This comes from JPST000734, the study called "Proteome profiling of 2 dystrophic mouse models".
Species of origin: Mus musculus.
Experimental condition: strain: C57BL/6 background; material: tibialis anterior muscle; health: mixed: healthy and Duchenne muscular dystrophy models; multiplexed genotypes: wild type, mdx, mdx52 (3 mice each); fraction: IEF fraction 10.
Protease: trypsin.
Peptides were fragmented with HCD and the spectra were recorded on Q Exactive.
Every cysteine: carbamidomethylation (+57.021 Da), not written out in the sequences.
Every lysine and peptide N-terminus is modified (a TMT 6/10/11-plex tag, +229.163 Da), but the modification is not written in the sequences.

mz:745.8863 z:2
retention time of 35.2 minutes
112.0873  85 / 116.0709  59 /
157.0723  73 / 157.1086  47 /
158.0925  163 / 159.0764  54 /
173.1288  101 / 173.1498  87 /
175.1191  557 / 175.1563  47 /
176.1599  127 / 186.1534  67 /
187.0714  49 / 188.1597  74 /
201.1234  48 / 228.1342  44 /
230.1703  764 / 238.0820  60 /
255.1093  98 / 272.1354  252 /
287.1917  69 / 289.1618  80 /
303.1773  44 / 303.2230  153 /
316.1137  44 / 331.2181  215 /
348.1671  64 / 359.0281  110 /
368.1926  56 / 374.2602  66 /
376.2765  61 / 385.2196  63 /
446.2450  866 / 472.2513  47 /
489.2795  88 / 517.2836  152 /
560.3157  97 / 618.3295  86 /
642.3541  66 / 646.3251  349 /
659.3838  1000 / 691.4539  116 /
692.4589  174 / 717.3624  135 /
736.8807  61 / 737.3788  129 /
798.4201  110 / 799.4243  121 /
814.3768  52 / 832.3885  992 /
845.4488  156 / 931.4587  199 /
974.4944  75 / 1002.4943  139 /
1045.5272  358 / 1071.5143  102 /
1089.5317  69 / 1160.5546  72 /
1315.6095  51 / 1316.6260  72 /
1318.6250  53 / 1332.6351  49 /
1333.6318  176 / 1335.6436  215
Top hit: TDAEADVASLNR, probability 99%
Modifications: only the fixed ones; Error: +0.3 ppm; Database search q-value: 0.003; Precursor neutral mass: 1489.758 Da; Cleavage: one end was not made by the enzyme; Stretches of unproven order: none
Peak identities: 112.0873 (imm R-NH3), 157.1086 (y1-H2O), 158.0925 (y1-NH3), 159.0764 (int(AS)), 173.1288 (int(SL-CO)), 175.1191 (y1), 187.0714 (int(DA)), 201.1234 (int(SL)), 228.1342 (int(LN)), 230.1703 (tag ion), 272.1354 (y2-NH3), 289.1618 (y2), 303.2230 (a1), 316.1137 (int(DAE)), 331.2181 (b1), 385.2196 (y3-NH3), 446.2450 (b2), 472.2513 (y4-NH3), 489.2795 (y4), 517.2836 (b3), 560.3157 (y5), 618.3295 (a4), 642.3541 (y6-NH3), 646.3251 (b4), 659.3838 (y6), 717.3624 (b5), 736.8807 (parent-H2O²⁺), 737.3788 (parent-NH3²⁺), 814.3768 (b6-H2O), 832.3885 (b6), 845.4488 (y8), 931.4587 (b7), 974.4944 (y9), 1002.4943 (b8), 1045.5272 (y10), 1071.5143 (b9-H2O), 1089.5317 (b9), 1160.5546 (y11)